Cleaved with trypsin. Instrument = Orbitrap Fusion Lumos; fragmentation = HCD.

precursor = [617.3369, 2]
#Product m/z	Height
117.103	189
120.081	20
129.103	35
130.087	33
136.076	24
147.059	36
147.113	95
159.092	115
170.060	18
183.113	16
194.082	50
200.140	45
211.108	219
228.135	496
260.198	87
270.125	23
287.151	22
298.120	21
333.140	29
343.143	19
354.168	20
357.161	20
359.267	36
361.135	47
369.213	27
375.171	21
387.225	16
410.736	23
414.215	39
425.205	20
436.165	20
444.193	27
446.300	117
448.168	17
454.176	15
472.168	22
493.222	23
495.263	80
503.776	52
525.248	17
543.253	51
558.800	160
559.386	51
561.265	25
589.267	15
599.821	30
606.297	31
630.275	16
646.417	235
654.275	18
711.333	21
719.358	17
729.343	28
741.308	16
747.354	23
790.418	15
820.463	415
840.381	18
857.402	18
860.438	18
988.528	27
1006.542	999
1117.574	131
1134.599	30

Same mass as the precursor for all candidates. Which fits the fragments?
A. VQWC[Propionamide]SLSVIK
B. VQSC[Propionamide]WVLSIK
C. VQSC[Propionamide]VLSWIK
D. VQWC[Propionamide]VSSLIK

Answer: A, VQWC[Propionamide]SLSVIK.

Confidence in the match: 90%
Peaks accounted for:
129.103,y1-H2O
130.087,y1-NH3
147.113,y1
159.092,imm. W
200.140,a2
211.108,b2-NH3
228.135,b2
260.198,y2
333.140,internal-WC[Propionamide]-CO
357.161,internal-C[Propionamide]SL-H2O
359.267,y3
361.135,internal-WC[Propionamide]
375.171,internal-C[Propionamide]SL
387.225,internal-SLSV
410.736,y7²⁺
414.215,b3
446.300,y4
448.168,internal-WC[Propionamide]S
495.263,y8-NH3²⁺
503.776,y8²⁺
558.800,y9-H2O²⁺
559.386,y5
646.417,y6
820.463,y7
857.402,b7-H2O
988.528,y8-H2O
1006.542,y8
1117.574,y9-NH3
1134.599,y9